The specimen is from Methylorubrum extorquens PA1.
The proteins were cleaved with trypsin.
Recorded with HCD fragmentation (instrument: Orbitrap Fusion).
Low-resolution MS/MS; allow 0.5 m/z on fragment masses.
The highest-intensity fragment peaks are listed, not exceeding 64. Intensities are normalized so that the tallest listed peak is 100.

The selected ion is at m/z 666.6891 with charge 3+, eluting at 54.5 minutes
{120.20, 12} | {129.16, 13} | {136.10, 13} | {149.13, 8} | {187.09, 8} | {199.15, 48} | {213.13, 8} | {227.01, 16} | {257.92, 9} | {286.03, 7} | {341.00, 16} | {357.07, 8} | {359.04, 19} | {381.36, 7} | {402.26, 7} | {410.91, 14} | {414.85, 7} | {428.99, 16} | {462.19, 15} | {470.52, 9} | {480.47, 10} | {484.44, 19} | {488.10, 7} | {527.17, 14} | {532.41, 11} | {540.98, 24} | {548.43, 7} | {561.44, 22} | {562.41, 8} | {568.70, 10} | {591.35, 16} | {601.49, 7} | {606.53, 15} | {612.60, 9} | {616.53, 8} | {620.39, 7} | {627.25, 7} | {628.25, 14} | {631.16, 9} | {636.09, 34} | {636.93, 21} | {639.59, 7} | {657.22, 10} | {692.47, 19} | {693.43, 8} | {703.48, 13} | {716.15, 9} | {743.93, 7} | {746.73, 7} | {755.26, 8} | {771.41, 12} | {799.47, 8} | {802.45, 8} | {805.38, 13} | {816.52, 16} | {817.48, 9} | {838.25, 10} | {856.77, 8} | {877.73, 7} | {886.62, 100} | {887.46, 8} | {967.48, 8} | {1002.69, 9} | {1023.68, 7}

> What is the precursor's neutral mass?
The neutral mass is 1997.045 Da, from (m/z − 1.00728) × 3.

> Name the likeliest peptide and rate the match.
  ILPAKDHAEAFLMVETGR (confidence 99%)

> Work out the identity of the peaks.
886.62 -> y16(2+), 199.15 -> a2, 561.44 -> y5, 692.47 -> y6, 227.01 -> b2, 462.19 -> y4, 805.38 -> y7, 120.20 -> immonium F, 838.25 -> y15(2+), 612.60 -> y11(2+), 562.41 -> y5 13C, 802.45 -> y14(2+), 693.43 -> y6 13C, 620.39 -> b6-H2O, 1023.68 -> y9, 488.10 -> b9(2+)

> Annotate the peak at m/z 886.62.
m/z 886.62 is y16(2+): the last 16 residues (PAKDHAEAFLMVETGR), charge 2+.

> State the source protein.
Amino acid ABC transporter substrate-binding protein (BK022_20160, A0A1S1P2L0), residues 178 to 195 (other genes whose proteins hold it: 1).